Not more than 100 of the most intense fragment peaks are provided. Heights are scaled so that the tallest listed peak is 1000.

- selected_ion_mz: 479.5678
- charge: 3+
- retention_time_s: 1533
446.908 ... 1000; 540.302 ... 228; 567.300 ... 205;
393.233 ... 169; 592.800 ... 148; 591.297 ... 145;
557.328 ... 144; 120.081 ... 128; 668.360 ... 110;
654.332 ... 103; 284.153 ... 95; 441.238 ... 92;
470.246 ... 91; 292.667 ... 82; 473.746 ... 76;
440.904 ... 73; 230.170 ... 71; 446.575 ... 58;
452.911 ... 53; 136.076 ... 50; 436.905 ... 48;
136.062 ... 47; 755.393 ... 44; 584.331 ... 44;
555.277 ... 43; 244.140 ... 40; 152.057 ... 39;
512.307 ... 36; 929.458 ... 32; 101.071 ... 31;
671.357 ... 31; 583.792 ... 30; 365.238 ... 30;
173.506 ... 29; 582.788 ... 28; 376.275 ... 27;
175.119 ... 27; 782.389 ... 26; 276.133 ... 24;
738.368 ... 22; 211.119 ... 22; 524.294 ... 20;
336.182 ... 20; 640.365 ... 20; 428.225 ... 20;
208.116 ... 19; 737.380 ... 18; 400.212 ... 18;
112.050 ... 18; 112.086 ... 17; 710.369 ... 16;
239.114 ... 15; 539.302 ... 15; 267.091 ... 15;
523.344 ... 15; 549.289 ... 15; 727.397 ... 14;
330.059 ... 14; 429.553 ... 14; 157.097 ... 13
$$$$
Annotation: Imm-Q 101.071, Imm-R-NH3 112.086, Imm-F 120.081, Imm-Y 136.076, y1+ 175.119, cleaved tag 230.170, y2-H3PO4+ 244.140, FQ internal 276.133, y5-H3PO4++ 292.667, y6-H3PO4++ 336.182, a1+ 365.238, b1+ 393.233, y7-H3PO4++ 400.212, SPSR internal 428.225, prec-H3PO4+++ 446.908, y8-H3PO4++ 473.746, a2+ 512.307, b2+ 540.302, y5-H3PO4+ 584.331, a3+ 640.365, b3+ 668.360, y6-H3PO4+ 671.357, a4+ 727.397, b4-H2O+ 737.380, b4-NH3+ 738.368, b4+ 755.393
Putative peptide: [TMT6plex]-YFQSPSRS[Phospho]R
Probability correct: 70%
Close rivals: [TMT6plex]-YFQSPS[Phospho]RSR (confidence 30%)
The doubt is over which residue is modified.

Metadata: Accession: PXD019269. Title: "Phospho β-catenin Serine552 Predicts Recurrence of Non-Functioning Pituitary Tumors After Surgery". Organism of origin: Homo sapiens. Recorded for this sample: material: pituitary tumour tissue; clinical group: non-functioning pituitary tumour; extract: TiO2 phosphopeptide enrichment; tmt channels: non-invasive/non-recurrent (126), invasive (127, 129), recurrent (130); fraction: bRPLC fraction 8. Proteins were subjected to digestion with trypsin. Tandem mass spectra were obtained on LTQ Orbitrap by means of HCD fragmentation.